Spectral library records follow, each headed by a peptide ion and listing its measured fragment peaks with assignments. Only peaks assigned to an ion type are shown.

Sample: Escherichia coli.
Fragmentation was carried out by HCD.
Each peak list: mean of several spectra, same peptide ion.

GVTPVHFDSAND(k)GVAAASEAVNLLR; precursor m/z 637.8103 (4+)
    mz:102.055 ab:14 = E immonium
    mz:110.071 ab:30 = H immonium
    mz:120.081 ab:39 = F immonium
    mz:129.102 ab:100 = a2
    mz:157.097 ab:31 = b2
    mz:169.134 ab:8 = PV-CO internal
    mz:175.119 ab:43 = y1
    mz:197.129 ab:8 = PV internal
    mz:201.123 ab:7 = VT internal
    mz:217.083 ab:8 = SE internal
    mz:258.147 ab:10 = b3
    mz:288.203 ab:15 = y2
    mz:401.287 ab:14 = y3
    mz:498.302 ab:14 = y4-NH3
    mz:515.330 ab:42 = y4
    mz:614.396 ab:30 = y5
    mz:639.754 ab:16 = b12^2
    mz:668.264 ab:30 = b13^2
    mz:685.436 ab:32 = y6
    mz:717.799 ab:17 = b14^2
    mz:744.318 ab:8 = b15-H2O^2
    mz:753.317 ab:20 = b15^2
    mz:788.837 ab:12 = b16^2
    mz:814.483 ab:12 = y7
    mz:901.514 ab:17 = y8
    mz:923.408 ab:8 = b19-H2O^2
    mz:972.537 ab:13 = y9
    mz:1043.601 ab:7 = y10
    mz:1114.628 ab:7 = y11
Chance of being right: 99%

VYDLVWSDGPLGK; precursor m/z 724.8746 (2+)
    mz:185.165 ab:3 = LV-CO internal
    mz:186.124 ab:5 = y2-H2O
    mz:201.124 ab:3 = DL-CO internal
    mz:204.134 ab:10 = y2
    mz:213.160 ab:4 = LV internal
    mz:229.118 ab:7 = DL internal
    mz:235.144 ab:40 = a2
    mz:263.139 ab:17 = b2
    mz:279.098 ab:6 = YD internal
    mz:325.186 ab:3 = GPLG internal
    mz:328.187 ab:10 = DLV internal
    mz:378.166 ab:69 = b3
    mz:392.181 ab:12 = YDL internal
    mz:396.261 ab:5 = y4-H2O
    mz:414.271 ab:8 = y4
    mz:463.255 ab:15 = a4
    mz:471.293 ab:31 = y5
    mz:491.250 ab:26 = b4
    mz:562.328 ab:4 = a5
    mz:586.320 ab:11 = y6
    mz:590.317 ab:6 = b5
    mz:673.351 ab:32 = y7
    mz:776.397 ab:3 = b6
    mz:841.418 ab:5 = y8-H2O
    mz:859.431 ab:100 = y8
    mz:958.498 ab:39 = y9
    mz:1071.585 ab:14 = y10
    mz:1168.593 ab:2 = y11-H2O
    mz:1186.611 ab:37 = y11
    mz:1349.684 ab:5 = y12
    mz:1350.669 ab:2 = y12 M+1
Chance of being right: 99%